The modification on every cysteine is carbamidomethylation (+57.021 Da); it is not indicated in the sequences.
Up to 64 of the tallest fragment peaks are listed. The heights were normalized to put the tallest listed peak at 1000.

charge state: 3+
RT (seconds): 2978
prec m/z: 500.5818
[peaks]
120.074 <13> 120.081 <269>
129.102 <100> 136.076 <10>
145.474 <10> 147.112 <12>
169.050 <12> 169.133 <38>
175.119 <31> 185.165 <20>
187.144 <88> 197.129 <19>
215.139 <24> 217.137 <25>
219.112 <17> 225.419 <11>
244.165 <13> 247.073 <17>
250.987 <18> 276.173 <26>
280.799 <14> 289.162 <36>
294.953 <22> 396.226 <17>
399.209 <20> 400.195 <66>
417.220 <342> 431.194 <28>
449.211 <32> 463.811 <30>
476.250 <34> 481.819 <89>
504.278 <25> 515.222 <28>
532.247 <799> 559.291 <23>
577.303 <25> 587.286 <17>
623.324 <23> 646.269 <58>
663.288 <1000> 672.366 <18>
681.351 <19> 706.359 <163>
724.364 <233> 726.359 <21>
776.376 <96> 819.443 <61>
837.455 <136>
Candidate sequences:
#1 FKEAFTIMDQNR (0.50)
#2 FKEAFTLMDQNR (0.50)
Measured neutral mass: 1498.724 Da
Peak assignments for the first candidate: 120.081 -> F immonium; 175.119 -> y1; 187.144 -> int. TI-CO; 197.129 -> int. TI-H2O; 215.139 -> int. TI; 219.112 -> int. AF; 247.073 -> int. MD; 276.173 -> b2; 289.162 -> y2; 399.209 -> y3-H2O; 400.195 -> y3-NH3; 417.220 -> y3; 476.250 -> b4; 515.222 -> y4-NH3; 532.247 -> y4; 623.324 -> b5; 646.269 -> y5-NH3; 663.288 -> y5; 706.359 -> b6-H2O; 724.364 -> b6; 776.376 -> y6; 819.443 -> b7-H2O; 837.455 -> b7

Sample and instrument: Species of origin: Homo sapiens. Fragmentation by HCD.